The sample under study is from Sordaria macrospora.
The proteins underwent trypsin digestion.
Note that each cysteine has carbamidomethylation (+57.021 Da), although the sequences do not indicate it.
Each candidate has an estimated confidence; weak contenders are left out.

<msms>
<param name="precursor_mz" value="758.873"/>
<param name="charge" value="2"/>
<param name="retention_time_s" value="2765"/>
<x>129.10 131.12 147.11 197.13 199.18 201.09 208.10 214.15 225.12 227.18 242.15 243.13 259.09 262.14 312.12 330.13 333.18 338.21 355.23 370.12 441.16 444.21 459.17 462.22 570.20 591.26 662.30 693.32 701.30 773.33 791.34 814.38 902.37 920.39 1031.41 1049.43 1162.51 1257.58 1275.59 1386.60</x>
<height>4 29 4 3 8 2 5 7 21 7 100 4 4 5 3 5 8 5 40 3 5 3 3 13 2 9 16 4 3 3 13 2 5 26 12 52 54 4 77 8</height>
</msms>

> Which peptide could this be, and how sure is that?
LQLLEEEAEEADK, secure, 99%

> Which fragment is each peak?
147.11: y1+; 262.14: y2+; 333.18: y3+; 462.22: y4+; 591.26: y5+; 662.30: y6+; 791.34: y7+; 920.39: y8+; 1049.43: y9+; 1162.51: y10+; 1275.59: y11+; 242.15: b2+; 355.23: b3+; 129.10: y1-H2O+; 444.21: y4-H2O+; 773.33: y7-H2O+; 902.37: y8-H2O+; 1031.41: y9-H2O+; 1257.58: y11-H2O+; 693.32: y12-H2O++; 225.12: b2-NH3+; 338.21: b3-NH3+; 214.15: a2+; 199.18: int(LL-CO); 201.09: int(EA); 227.18: int(LL); 243.13: int(LE); 259.09: int(EE); 312.12: int(EEA-H2O); 330.13: int(EEA); 459.17: int(EEEA)

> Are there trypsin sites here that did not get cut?
No.

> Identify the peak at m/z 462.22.
m/z 462.22 is assigned as y4+, that is, the last 4 residues (EADK), charge 1+.

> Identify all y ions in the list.
y1, y2, y3, y4, y5, y6, y7, y8, y9, y10 and y11.

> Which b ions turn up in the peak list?
b2 and b3.